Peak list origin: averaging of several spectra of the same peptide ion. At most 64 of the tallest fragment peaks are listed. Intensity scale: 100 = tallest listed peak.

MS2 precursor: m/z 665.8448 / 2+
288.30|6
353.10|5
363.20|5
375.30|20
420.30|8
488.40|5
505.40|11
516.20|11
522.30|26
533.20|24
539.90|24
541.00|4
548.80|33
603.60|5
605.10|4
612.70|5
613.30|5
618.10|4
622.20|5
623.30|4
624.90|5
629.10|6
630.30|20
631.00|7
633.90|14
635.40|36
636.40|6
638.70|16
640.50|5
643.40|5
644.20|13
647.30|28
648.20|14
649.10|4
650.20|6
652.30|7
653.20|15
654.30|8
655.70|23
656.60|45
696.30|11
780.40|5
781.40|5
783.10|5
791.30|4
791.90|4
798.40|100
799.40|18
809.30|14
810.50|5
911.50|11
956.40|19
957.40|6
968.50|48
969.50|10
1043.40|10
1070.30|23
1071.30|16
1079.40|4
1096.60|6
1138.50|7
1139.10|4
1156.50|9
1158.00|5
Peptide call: AYQGIYLM(ox)SIR
Conf.: very strong
Backbone bonds with an ion: 10 of 10; Protein match: 26S proteasome regulatory subunit rpn7 (rpn7, Q10335); Taxon: Schizosaccharomyces pombe; Stretches of unproven order: none
Ions assigned:
y2	288.30
b3	363.20
y3	375.30
b4	420.30
b5-NH3	516.20
y4	522.30
b5	533.20
y9-H2O++	539.90
y9++	548.80
y10++	630.30
y5	635.40
y5 isotope	636.40
precursor-H2O++	656.60
b6	696.30
y6-H2O	780.40
b7-H2O	791.30
y6	798.40
y6 isotope	799.40
b7	809.30
y7	911.50
b8	956.40
b8 isotope	957.40
y8	968.50
y8 isotope	969.50
b9	1043.40
y9	1096.60
b10-H2O	1138.50
b10	1156.50

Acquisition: The biological source of the sample is Schizosaccharomyces pombe. Fragmentation = CID. Fragment masses are of low resolution, good to about 0.5 m/z.